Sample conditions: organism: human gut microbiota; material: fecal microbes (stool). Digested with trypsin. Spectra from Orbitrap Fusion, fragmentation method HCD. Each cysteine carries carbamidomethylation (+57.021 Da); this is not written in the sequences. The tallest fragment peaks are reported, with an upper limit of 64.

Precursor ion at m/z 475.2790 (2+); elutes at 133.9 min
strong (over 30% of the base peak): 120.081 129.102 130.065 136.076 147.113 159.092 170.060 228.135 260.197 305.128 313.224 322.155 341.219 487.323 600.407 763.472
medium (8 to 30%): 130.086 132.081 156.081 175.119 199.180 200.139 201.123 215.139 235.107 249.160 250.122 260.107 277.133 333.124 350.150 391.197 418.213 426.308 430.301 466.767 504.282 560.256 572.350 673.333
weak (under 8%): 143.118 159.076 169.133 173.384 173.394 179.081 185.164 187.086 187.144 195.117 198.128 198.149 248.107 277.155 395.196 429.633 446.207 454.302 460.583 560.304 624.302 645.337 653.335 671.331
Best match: WYIGGLIK, very strong, 99%
Molecular formula: C48H72N10O10
Calculated monoisotopic mass: 948.5433 Da
Mass error: +0.2 ppm
Measured neutral mass: 948.543 Da
Stretches of unproven order: G5-L6
Explained peaks: 129.102 y1-H2O; 130.086 y1-NH3; 136.076 Y immonium; 147.113 y1; 159.092 W immonium; 228.135 int IGG; 249.160 int YI-CO; 260.197 y2; 277.155 int YI; 322.155 a2; 341.219 int IGGL; 350.150 b2; 391.197 int YIGG; 430.301 y4; 466.767 prec-NH3(2+); 487.323 y5; 600.407 y6; 763.472 y7